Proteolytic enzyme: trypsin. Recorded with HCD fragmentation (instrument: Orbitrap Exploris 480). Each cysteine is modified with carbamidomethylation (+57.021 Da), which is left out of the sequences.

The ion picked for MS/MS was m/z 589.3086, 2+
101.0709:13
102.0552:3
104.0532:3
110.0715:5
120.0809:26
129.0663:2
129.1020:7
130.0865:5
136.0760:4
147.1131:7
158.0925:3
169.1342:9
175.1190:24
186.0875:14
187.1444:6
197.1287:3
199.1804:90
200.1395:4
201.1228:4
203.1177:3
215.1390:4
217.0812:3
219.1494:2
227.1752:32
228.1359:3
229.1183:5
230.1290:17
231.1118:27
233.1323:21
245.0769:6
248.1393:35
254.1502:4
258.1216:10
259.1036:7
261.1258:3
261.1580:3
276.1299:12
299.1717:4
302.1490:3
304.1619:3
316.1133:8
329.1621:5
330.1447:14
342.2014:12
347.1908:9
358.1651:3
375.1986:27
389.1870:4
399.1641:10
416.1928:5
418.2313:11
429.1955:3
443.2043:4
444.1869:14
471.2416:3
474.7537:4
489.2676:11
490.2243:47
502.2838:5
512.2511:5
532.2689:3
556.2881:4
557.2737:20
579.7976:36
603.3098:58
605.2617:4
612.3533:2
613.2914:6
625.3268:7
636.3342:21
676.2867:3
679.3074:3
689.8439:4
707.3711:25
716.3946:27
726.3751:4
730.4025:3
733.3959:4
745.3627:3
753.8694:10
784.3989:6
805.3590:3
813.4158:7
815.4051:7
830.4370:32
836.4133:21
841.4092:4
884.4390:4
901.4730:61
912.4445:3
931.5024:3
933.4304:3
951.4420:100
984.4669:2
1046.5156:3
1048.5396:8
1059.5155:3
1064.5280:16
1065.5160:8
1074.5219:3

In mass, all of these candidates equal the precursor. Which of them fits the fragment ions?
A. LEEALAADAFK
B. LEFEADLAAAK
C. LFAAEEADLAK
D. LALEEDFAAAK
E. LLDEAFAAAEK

Choose E, LLDEAFAAAEK.

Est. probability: 99%
Peak identities: Imm-E = 102.0552, Imm-F = 120.0809, y1-H2O = 129.1020, y1-NH3 = 130.0865, y1 = 147.1131, a2 = 199.1804, b2 = 227.1752, int DEA = 316.1133, b3 = 342.2014, y3 = 347.1908, y4 = 418.2313, int LDEA = 429.1955, b4 = 471.2416, y5 = 489.2676, y6 = 636.3342, y7 = 707.3711, b8-H2O = 813.4158, y8 = 836.4133, b9-H2O = 884.4390, y9-H2O = 933.4304, y9 = 951.4420, y10-H2O = 1046.5156, y10 = 1064.5280
Probably mixed in: QFANLLDAER, 2+, precursor 588.80. Ions: y1 = 175.1190, y2 = 304.1619, y3 = 375.1986, y4 = 490.2243, y5 = 603.3098, y6 = 716.3946, y7 = 830.4370, y8 = 901.4730, y9 = 1048.5396